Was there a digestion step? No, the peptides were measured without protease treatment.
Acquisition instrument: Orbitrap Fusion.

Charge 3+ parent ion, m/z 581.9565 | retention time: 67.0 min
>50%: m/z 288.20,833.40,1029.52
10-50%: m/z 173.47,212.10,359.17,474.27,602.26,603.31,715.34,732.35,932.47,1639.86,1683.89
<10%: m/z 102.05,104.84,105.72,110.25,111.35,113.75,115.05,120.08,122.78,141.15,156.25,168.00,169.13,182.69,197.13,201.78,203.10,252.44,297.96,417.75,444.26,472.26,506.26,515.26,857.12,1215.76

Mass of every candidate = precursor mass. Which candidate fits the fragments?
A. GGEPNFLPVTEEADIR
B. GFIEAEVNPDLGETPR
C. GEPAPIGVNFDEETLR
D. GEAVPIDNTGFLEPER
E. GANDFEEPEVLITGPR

The answer is A.

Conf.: high
Peak identities:
y2: 288.20
y4: 474.27
y5: 603.31
y6: 732.35
y7: 833.40
y8: 932.47
y9: 1029.52
y9++: 515.26
b2: 115.05
b6: 602.26
b7: 715.34
y9-H2O++: 506.26
int(PV-CO): 169.13
int(PV): 197.13
int(PN): 212.10
int(PNF): 359.17
int(PNFL): 472.26
immonium E: 102.05
immonium F: 120.08